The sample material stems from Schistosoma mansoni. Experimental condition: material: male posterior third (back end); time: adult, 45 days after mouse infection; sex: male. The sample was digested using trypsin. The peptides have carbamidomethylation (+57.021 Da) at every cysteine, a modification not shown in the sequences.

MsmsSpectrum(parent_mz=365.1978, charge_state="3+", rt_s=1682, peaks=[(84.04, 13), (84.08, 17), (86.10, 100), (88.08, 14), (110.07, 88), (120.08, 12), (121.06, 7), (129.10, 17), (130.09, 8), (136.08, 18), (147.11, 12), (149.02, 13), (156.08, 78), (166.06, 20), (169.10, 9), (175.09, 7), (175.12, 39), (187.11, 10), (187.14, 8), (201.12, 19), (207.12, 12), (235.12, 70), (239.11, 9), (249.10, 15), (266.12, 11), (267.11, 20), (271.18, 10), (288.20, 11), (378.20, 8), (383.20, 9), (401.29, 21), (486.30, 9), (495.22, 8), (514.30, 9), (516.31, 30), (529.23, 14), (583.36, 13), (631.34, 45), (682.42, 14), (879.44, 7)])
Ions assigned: y_1 at 156.08, y_3 at 383.20, y_2-H2O at 266.12, y_2-NH3 at 267.11, y_7-H2O at 879.44, int TYI at 378.20, Q-NH3 immonium at 84.04, L/I immonium at 86.10, H immonium at 110.07, Y immonium at 136.08
Proposed peptide: VPHTYIVQH
Confidence: leaning, 65%
Runners-up: SVEVYDLLR (doubtful, 5%)